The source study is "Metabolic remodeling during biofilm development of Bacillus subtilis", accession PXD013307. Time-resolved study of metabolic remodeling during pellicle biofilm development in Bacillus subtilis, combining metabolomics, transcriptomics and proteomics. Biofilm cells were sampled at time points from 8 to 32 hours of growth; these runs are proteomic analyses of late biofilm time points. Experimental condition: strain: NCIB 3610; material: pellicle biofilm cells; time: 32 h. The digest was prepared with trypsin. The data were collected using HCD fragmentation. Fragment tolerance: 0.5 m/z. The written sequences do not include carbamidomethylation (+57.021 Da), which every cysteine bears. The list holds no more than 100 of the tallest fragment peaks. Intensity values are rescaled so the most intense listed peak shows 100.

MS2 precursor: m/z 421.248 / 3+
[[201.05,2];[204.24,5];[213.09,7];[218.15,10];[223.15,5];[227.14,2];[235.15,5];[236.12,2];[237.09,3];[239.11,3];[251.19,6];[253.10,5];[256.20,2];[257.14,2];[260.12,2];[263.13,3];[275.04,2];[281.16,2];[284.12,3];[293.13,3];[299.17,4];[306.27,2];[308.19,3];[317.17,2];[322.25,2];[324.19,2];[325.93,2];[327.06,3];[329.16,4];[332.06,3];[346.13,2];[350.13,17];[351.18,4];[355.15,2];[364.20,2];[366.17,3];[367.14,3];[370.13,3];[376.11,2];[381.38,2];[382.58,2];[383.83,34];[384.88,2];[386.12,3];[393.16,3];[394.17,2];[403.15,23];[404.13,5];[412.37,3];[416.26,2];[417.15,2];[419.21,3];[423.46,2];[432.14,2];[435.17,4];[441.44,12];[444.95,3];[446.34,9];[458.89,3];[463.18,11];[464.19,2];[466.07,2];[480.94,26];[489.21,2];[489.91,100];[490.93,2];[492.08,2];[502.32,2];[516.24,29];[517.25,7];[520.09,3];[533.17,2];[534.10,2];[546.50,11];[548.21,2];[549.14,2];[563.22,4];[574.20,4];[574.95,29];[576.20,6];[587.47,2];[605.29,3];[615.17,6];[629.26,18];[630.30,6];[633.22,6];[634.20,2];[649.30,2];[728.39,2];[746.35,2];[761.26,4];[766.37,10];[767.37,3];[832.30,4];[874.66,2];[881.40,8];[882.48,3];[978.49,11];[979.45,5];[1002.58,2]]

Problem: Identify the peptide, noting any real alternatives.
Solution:
- LGLPDHIIGQAK: confident

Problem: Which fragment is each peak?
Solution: 218.15 is y2 | 403.15 is y4 | 516.24 is y5 | 629.26 is y6 | 766.37 is y7 | 383.83 is y7^2+ | 881.40 is y8 | 441.44 is y8^2+ | 978.49 is y9 | 489.91 is y9^2+ | 546.50 is y10^2+ | 574.95 is y11^2+ | 284.12 is b3 | 633.22 is b6 | 746.35 is b7 | 386.12 is y4-17 | 480.94 is y9-18^2+ | 404.13 is y4 isotope | 517.25 is y5 isotope | 630.30 is y6 isotope | 634.20 is b6 isotope | 767.37 is y7 isotope | 882.48 is y8 isotope | 979.45 is y9 isotope